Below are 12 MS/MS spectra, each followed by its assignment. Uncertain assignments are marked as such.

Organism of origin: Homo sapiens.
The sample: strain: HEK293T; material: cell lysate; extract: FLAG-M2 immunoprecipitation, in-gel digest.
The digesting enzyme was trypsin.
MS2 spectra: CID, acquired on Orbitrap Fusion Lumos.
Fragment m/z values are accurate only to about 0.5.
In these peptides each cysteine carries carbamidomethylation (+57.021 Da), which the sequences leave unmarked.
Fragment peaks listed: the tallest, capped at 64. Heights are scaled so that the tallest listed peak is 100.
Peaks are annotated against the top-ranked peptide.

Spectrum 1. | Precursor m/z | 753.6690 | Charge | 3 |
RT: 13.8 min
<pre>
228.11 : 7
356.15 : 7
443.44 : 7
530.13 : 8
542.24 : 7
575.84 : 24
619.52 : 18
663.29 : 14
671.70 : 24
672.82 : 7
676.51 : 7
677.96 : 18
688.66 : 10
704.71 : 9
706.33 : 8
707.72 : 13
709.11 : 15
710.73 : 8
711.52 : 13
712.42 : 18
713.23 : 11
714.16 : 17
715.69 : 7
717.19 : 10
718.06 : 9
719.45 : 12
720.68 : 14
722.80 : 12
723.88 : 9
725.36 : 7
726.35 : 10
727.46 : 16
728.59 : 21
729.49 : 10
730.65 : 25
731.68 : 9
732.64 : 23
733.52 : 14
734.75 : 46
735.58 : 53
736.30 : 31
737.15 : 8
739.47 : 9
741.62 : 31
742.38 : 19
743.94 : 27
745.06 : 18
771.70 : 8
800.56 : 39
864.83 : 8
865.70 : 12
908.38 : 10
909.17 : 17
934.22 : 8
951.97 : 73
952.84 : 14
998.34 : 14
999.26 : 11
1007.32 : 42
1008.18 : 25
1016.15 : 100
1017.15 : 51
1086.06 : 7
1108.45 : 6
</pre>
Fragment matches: 575.84 y11²⁺, 619.52 y12²⁺, 663.29 y13²⁺, 800.56 y16²⁺, 864.83 y17²⁺, 908.38 y18²⁺, 951.97 y19²⁺, 1016.15 y20²⁺, 677.96 y20³⁺, 356.15 b3, 443.44 b4, 530.13 b5, 934.22 b9, 1108.45 b11, 710.73 b14²⁺, 1007.32 b20²⁺
Suggested sequence: VQQSSESSTSSPSQHEATPGAR selected as M+1 [0.65]

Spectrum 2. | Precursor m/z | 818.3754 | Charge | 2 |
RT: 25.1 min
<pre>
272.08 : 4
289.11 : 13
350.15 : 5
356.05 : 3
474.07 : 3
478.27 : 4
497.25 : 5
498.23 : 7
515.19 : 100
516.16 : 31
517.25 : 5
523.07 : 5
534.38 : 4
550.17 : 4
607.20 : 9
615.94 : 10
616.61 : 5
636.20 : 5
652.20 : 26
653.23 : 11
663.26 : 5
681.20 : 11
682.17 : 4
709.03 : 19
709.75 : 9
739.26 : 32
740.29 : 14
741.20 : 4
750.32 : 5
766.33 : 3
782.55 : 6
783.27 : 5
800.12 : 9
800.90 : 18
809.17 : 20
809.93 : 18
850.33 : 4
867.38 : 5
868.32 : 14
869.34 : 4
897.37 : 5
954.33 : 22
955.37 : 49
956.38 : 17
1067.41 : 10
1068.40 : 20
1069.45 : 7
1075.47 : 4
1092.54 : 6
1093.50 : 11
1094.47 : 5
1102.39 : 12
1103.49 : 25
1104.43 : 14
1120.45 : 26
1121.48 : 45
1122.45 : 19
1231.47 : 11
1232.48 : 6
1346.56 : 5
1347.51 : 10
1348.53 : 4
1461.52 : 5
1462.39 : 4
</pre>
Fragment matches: 289.11 y2, 515.19 y4, 652.20 y5, 739.26 y6, 868.32 y7, 955.37 y8, 478.27 y8²⁺, 1068.40 y9, 1231.47 y10, 709.75 y12²⁺, 681.20 b6, 897.37 b8, 1121.48 b10, 1347.51 b12, 1461.52 b13, 272.08 y2-NH3, 497.25 y4-H2O, 498.23 y4-NH3, 850.33 y7-H2O, 607.20 y10-H2O²⁺, 550.17 b5-H2O, 663.26 b6-H2O, 750.32 b7-H2O, 1103.49 b10-H2O, 809.17 precursor-H2O²⁺, 516.16 y4 M+1, 682.17 b6 M+1, 740.29 y6 M+1, 956.38 y8 M+1, 1069.45 y9 M+1, 1122.45 b10 M+1, 1232.48 y10 M+1, 1348.53 b12 M+1, 1462.39 b13 M+1
Suggested sequence: AFGEYLSQ(+0.98)SHPENR [0.95]
Explained intensity: 68%
Protein: NMDA receptor synaptonuclear signaling and neuronal migration factor (NSMF, Q6X4W1)
Position in protein: 28-41
Taxon: Homo sapiens

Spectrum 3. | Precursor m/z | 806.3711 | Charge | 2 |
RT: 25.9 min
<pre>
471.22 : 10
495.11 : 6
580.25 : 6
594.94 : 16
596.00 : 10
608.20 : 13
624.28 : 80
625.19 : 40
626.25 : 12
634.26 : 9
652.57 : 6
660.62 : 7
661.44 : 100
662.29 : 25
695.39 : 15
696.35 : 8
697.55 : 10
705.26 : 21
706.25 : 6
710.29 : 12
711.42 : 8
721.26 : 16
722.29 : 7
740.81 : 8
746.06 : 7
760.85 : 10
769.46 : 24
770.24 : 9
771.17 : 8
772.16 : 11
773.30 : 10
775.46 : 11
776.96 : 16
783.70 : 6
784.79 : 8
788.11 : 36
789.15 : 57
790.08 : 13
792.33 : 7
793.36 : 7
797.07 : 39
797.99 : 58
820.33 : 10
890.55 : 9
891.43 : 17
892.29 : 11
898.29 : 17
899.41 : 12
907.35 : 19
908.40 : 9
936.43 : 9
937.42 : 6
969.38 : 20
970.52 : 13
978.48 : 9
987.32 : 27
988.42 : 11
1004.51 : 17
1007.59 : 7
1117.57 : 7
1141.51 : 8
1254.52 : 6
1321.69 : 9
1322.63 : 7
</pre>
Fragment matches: no ion series assigned
Suggested sequence: unidentified

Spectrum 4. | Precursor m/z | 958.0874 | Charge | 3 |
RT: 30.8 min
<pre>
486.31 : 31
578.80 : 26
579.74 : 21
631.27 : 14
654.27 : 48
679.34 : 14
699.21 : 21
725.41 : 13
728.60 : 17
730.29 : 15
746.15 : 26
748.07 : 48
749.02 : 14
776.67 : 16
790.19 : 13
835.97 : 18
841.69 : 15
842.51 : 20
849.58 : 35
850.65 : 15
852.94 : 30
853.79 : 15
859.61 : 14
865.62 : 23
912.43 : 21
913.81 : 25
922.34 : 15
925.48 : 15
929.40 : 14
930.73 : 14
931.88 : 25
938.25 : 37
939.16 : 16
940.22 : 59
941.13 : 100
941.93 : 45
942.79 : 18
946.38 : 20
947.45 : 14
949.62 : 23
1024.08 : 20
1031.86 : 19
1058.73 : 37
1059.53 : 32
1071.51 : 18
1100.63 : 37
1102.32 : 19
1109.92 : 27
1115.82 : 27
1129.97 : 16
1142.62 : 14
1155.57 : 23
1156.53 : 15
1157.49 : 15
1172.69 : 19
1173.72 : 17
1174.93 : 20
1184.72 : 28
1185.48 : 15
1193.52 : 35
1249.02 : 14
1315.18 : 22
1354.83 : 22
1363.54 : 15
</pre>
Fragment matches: 940.22 y8, 849.58 y16²⁺, 1024.08 y20²⁺, 748.07 y22³⁺, 631.27 b7, 1102.32 b12, 1155.57 b13-H2O, 728.60 b24³⁺ or y13²⁺, 1156.53 b13-H2O M+1
Suggested sequence: DGRGMGGHGYGGAGDASSGFHGGHFVHMR selected as M+1 [0.70]

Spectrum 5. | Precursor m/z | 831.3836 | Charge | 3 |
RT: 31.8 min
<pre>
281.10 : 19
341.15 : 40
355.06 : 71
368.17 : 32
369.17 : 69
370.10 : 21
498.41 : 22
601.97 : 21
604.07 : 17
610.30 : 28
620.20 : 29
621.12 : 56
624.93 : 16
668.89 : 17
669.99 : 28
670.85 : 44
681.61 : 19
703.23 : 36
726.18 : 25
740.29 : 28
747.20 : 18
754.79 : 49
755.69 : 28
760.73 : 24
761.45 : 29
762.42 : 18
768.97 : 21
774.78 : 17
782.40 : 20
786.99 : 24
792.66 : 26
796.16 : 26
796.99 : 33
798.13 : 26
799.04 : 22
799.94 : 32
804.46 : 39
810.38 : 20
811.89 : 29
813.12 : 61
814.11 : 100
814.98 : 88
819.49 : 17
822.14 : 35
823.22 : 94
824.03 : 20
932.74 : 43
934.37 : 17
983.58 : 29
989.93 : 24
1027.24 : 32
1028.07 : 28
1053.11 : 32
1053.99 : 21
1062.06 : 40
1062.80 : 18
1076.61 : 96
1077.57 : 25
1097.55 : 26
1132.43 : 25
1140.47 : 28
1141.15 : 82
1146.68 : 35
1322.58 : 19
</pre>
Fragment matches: 369.17 y3, 610.30 y5, 983.58 y8, 932.74 y15²⁺, 703.23 y17³⁺, 1097.55 y18²⁺, 813.12 b14²⁺, 1062.80 b18²⁺, 281.10 b3-H2O, 368.17 b4-H2O, 370.10 y3 M+1
Suggested sequence: QAVSELDEEQ(+0.98)HLEDEELQPPR [0.40]; or QAVSELDEEQHLEDEELQ(+0.98)PPR [0.25]; or QAVSELDEEQHLEDEELQPPR selected as M+1 [0.10]

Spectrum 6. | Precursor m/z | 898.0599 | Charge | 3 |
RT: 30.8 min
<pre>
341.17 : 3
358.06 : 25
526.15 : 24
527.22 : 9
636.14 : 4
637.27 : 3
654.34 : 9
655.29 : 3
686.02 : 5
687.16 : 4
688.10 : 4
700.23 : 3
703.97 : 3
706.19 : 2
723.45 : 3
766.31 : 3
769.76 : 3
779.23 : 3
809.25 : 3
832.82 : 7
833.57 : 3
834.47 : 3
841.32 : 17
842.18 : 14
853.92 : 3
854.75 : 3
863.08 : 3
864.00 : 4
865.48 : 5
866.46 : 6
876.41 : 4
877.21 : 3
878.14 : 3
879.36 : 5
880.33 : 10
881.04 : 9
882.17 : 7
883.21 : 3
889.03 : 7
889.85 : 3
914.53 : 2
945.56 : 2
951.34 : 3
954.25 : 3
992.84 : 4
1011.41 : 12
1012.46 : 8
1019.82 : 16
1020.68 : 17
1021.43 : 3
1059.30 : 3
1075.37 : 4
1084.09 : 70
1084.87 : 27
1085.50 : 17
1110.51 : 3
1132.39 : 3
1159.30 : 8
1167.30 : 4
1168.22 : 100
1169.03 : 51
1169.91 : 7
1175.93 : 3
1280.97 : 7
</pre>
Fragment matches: 526.15 y5, 654.34 y6, 1011.41 y9, 1019.82 b20²⁺, 1084.09 b21²⁺, 1132.39 b22²⁺, 881.04 b18-H2O²⁺, 358.06 y3 or b4, 841.32 b17²⁺ or y24³⁺, 1168.22 y22²⁺ or b23²⁺, 527.22 y5 M+1, 655.29 y6 M+1, 1012.46 y9 M+1
Suggested sequence: NGADHLLADAYSGHDGSPEMQPAPQN [0.90]
Explained intensity: 50%
Protein: NMDA receptor synaptonuclear signaling and neuronal migration factor (NSMF, Q6X4W1)
Position in protein: 42-67
Taxon: Homo sapiens

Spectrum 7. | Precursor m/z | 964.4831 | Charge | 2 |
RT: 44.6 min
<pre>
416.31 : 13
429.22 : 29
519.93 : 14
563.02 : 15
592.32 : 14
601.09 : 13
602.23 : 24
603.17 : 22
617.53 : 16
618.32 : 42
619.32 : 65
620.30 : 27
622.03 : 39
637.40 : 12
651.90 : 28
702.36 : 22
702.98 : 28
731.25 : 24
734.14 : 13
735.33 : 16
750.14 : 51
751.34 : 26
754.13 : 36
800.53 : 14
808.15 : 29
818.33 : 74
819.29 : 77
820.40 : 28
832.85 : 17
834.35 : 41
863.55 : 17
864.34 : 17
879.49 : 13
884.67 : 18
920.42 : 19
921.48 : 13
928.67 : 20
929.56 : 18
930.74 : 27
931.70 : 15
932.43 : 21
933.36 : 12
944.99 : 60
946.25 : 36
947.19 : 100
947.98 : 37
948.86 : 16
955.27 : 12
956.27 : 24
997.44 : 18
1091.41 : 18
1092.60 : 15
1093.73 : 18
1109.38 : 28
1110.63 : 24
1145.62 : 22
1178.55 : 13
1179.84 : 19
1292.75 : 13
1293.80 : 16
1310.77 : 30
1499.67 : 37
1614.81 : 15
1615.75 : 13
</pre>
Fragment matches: 618.32 y5, 731.25 y6, 818.33 y7, 1499.67 y13, 750.14 y13²⁺, 1614.81 y14, 808.15 y14²⁺, 429.22 b4, 997.44 b9, 1110.63 b10, 1310.77 b12, 1292.75 b12-H2O, 1293.80 b12-NH3, 637.40 b6-H2O or y11²⁺, 1615.75 y14 M+1
Suggested sequence: VTIDPENN(+0.98)LISIWNNGK [0.60]; or VTIDPEN(+0.98)NLISIWNNGK [0.25]
Protein: DNA topoisomerase 2-alpha (TOP2A, P11388)
Position in protein: 107-123
Taxon: Homo sapiens

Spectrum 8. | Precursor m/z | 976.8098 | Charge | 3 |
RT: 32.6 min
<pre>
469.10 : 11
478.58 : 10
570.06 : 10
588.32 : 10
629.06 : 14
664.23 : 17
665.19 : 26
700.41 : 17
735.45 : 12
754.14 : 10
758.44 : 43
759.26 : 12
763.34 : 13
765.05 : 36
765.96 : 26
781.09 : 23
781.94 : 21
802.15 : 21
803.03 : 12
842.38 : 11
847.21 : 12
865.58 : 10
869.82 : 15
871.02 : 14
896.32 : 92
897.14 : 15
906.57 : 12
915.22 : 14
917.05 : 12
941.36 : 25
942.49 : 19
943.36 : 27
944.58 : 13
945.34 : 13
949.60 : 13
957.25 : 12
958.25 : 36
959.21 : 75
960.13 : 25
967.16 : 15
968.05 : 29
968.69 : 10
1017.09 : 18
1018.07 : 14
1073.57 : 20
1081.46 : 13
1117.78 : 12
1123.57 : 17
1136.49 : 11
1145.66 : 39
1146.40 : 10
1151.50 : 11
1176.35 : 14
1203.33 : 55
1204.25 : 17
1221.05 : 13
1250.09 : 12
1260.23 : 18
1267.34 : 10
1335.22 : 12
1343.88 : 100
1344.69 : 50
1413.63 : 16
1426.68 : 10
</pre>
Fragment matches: 664.23 y6, 735.45 y7, 758.44 y14²⁺, 802.15 y15²⁺, 915.22 y17²⁺, 943.36 y18²⁺, 1017.09 y19²⁺, 1073.57 y20²⁺, 1145.66 y22²⁺, 1203.33 y23²⁺, 1343.88 y26²⁺, 896.32 y26³⁺, 968.05 b19²⁺, 1081.46 b11-H2O, 959.21 b19-H2O²⁺
Suggested sequence: QLPALDGSLM(+15.99)GPESPPAQEEEAPVSPHK selected as M+1 [0.90]
Explained intensity: 43%
Protein: Protein KRI1 homolog (KRI1, Q8N9T8)
Position in protein: 615-642
Taxon: Homo sapiens

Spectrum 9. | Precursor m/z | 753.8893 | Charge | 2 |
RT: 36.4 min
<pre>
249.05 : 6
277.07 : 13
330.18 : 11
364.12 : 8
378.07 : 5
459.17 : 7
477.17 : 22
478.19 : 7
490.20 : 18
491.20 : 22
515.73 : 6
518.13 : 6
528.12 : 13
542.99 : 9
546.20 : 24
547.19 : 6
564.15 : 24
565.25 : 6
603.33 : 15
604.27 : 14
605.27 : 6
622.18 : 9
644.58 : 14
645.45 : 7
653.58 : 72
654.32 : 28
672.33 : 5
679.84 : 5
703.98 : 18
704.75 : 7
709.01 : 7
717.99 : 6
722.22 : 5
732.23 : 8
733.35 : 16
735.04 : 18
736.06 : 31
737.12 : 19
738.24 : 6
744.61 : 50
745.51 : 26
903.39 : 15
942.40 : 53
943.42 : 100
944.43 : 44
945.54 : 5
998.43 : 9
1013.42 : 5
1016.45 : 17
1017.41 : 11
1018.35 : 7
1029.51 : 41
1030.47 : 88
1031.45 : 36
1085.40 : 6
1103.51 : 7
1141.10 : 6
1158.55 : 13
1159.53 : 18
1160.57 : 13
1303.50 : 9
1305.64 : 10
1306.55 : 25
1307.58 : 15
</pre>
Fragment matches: 491.20 y5, 604.27 y6, 733.35 y7, 943.42 y9, 1030.47 y10, 515.73 y10²⁺, 1159.53 y11, 1306.55 y12, 653.58 y12²⁺, 477.17 b4, 564.15 b5, 903.39 b8, 1016.45 b9, 1103.51 b10, 1303.50 b12, 1013.42 y10-NH3, 330.18 b3-H2O, 459.17 b4-H2O, 546.20 b5-H2O, 998.43 b9-H2O, 1085.40 b10-H2O, 744.61 precursor-H2O²⁺, 478.19 b4 M+1, 565.25 b5 M+1, 605.27 y6 M+1, 944.43 y9 M+1, 1017.41 b9 M+1, 1031.45 y10 M+1, 1160.57 y11 M+1, 1307.58 y12 M+1
Suggested sequence: VTFESPLELSAQ(+0.98)GK [0.95]
Explained intensity: 61%
Protein: NMDA receptor synaptonuclear signaling and neuronal migration factor (NSMF, Q6X4W1)
Position in protein: 487-500
Taxon: Homo sapiens

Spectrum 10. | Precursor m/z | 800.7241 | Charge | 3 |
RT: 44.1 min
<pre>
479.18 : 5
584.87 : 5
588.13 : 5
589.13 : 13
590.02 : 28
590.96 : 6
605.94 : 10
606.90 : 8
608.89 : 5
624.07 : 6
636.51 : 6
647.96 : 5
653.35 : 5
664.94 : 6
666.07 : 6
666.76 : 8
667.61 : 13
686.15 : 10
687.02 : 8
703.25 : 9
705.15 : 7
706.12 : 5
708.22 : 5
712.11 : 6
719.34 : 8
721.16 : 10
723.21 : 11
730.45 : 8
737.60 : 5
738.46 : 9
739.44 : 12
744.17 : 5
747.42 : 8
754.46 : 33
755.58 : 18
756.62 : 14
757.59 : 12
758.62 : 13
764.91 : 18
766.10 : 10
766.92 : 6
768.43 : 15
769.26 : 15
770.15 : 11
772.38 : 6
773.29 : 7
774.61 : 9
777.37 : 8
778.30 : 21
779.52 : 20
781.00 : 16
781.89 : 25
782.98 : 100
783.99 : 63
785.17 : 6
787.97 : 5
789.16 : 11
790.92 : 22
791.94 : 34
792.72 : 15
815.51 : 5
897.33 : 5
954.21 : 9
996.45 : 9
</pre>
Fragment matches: no ion series assigned
Suggested sequence: not identified

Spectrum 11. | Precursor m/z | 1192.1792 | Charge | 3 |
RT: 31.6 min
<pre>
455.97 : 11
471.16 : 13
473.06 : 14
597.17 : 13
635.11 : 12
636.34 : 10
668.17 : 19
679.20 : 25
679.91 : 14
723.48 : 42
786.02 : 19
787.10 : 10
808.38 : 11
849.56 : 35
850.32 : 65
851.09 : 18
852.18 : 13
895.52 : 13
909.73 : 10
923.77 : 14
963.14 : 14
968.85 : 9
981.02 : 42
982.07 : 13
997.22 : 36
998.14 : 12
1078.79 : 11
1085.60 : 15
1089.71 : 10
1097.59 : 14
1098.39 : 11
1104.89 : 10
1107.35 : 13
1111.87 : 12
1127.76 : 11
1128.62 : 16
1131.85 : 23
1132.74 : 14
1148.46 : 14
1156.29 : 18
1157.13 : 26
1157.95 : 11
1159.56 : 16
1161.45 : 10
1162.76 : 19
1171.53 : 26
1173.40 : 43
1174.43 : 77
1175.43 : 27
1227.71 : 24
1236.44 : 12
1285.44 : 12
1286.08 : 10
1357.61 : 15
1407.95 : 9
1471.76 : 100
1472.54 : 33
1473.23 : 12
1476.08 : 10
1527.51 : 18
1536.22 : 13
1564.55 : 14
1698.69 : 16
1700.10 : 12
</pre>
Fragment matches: 723.48 y7, 1097.59 y11, 1357.61 y13, 597.17 y18³⁺, 968.85 y19²⁺, 997.22 y20²⁺, 1078.79 y21²⁺, 1107.35 y22²⁺, 1171.53 y23²⁺, 1236.44 y24²⁺, 1285.44 y25²⁺, 1471.76 y28²⁺, 1536.22 y29²⁺, 471.16 y5-H2O, 1564.55 b15-H2O, 1098.39 y11 M+1
Suggested sequence: QGSGSSQPM(+15.99)EVQ(+0.98)EGYGFGSGDDPYSSAEPHVSGVK [0.30]; or QGSGSSQ(+0.98)PM(+15.99)EVQEGYGFGSGDDPYSSAEPHVSGVK [0.15]; or QGSGSSQPM(+15.99)EVQEGYGFGSGDDPYSSAEPHVSGVK selected as M+1 [0.05]

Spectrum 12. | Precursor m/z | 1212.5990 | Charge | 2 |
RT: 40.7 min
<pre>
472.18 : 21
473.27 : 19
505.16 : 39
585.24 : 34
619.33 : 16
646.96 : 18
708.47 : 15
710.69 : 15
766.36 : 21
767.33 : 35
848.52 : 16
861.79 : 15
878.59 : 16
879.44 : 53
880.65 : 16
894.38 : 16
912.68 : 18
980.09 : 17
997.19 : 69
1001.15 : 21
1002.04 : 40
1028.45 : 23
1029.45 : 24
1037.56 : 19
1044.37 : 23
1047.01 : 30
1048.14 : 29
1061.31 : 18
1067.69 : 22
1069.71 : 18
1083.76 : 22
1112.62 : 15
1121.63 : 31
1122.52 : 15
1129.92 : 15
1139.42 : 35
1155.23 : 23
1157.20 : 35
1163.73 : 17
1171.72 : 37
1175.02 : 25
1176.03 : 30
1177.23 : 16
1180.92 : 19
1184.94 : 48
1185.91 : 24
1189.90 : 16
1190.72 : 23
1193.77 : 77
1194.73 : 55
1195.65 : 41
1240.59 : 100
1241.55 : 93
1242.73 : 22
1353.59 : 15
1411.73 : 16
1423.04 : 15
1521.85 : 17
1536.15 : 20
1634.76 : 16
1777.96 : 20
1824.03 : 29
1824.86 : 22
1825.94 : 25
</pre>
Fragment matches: 472.18 y4, 585.24 y5, 1028.45 y9, 1240.59 y11, 1353.59 y12, 1824.03 y17, 912.68 y17²⁺, 1047.01 y20²⁺, 766.36 b8-H2O, 767.33 b8-NH3, 1241.55 y11 M+1, 1824.86 y17 M+1
Suggested sequence: ESNTPAPSTQGLPDSWGIIAEPR selected as M+1 [0.30]